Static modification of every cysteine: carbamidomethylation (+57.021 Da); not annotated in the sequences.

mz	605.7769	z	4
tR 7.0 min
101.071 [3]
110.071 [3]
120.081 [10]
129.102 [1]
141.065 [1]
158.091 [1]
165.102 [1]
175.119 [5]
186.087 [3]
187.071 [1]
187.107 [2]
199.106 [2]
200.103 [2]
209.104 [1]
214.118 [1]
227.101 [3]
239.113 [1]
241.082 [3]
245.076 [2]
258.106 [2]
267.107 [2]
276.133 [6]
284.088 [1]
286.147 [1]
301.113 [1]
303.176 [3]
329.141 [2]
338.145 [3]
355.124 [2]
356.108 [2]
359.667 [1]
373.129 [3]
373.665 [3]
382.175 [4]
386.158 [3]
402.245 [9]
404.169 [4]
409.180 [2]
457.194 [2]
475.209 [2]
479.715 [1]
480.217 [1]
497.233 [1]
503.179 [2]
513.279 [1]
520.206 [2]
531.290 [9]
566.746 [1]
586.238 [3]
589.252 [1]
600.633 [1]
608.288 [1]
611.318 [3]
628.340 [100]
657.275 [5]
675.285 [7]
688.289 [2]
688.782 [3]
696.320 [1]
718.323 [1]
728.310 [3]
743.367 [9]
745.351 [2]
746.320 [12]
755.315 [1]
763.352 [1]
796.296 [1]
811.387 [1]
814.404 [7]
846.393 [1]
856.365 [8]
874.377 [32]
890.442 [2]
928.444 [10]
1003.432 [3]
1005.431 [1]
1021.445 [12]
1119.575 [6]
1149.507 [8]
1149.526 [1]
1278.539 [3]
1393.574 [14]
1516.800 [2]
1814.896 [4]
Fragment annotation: 101.071 -> imm(Q), 110.071 -> imm(H), 120.081 -> imm(F), 158.091 -> y1-NH3, 175.119 -> y1, 186.087 -> internal NA, 187.071 -> internal AD, 199.106 -> internal PE-CO, 200.103 -> internal AQ, 209.104 -> internal HA, 214.118 -> internal VN, 227.101 -> internal PE, 239.113 -> a2, 245.076 -> internal ED, 258.106 -> internal QE, 267.107 -> b2, 276.133 -> internal QF, 286.147 -> y2-NH3, 301.113 -> internal NAD, 303.176 -> y2, 329.141 -> b6-H2O 2+, 338.145 -> b6 2+, 373.665 -> b7 2+, 386.158 -> b3-H2O, 402.245 -> y3, 404.169 -> b3, 409.180 -> internal HAEA, 457.194 -> b4-H2O, 475.209 -> b4, 513.279 -> y4-H2O, 520.206 -> internal FQED, 531.290 -> y4, 566.746 -> b10-NH3 2+, 586.238 -> b5-H2O, 611.318 -> y5-NH3, 628.340 -> y5, 657.275 -> b6-H2O, 675.285 -> b6, 688.289 -> b12-H2O 2+, 688.782 -> b12-NH3 2+, 718.323 -> a7, 728.310 -> b7-H2O, 743.367 -> y6, 746.320 -> b7, 814.404 -> y7, 856.365 -> b8-H2O, 874.377 -> b8, 928.444 -> y8, 1003.432 -> b9-H2O, 1021.445 -> b9, 1149.507 -> b10, 1278.539 -> b11, 1393.574 -> b12
Candidate sequences:
- EHHAEAAQFQEDVNADPEVQR (99%)
Modifications: none
Molecular formula: C101H150N32O38
Calculated mass: 2419.0789 Da
Mass error: -0.2 ppm
Matched intensity: 86%
Backbone bonds with an ion: 18 of 20
Measured neutral mass: 2419.078 Da

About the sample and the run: Proteolysis: trypsin. Which instrument? Orbitrap Fusion Lumos.